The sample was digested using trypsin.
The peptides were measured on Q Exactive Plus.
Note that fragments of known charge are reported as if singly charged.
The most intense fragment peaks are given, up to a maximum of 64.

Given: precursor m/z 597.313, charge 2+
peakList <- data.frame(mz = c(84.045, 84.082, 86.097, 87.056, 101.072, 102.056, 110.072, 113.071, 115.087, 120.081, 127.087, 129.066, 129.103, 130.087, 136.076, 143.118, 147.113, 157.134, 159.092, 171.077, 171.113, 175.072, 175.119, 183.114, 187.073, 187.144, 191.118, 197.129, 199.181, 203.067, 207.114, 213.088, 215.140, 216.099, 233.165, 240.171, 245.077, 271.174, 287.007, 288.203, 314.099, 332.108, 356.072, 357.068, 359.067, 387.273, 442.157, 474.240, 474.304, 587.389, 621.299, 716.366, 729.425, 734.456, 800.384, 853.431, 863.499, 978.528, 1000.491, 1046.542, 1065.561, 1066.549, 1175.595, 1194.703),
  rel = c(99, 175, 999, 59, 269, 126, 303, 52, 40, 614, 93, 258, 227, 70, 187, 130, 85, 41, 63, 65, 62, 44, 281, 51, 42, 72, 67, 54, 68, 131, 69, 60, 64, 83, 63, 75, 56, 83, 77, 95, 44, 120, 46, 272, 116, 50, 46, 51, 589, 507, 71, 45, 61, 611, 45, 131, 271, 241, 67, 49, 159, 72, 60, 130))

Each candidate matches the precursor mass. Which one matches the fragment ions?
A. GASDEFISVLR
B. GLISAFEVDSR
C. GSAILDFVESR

The answer is A. Matches (b and y ions) = 11 for A, 2 for B and 3 for C.

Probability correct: 99%
Assigned peaks: 84.045 -> immonium E-H2O | 86.097 -> immonium L/I | 101.072 -> a2 | 102.056 -> immonium E | 120.081 -> immonium F | 129.066 -> b2 | 175.072 -> SD-CO internal | 175.119 -> y1 | 203.067 -> SD internal | 216.099 -> b3 | 245.077 -> DE internal | 271.174 -> y2-NH3 | 288.203 -> y2 | 314.099 -> SDE-H2O internal | 332.108 -> SDE internal | 387.273 -> y3 | 442.157 -> b5-H2O | 474.304 -> y4 | 587.389 -> y5 | 734.456 -> y6 | 863.499 -> y7 | 978.528 -> y8 | 1065.561 -> y9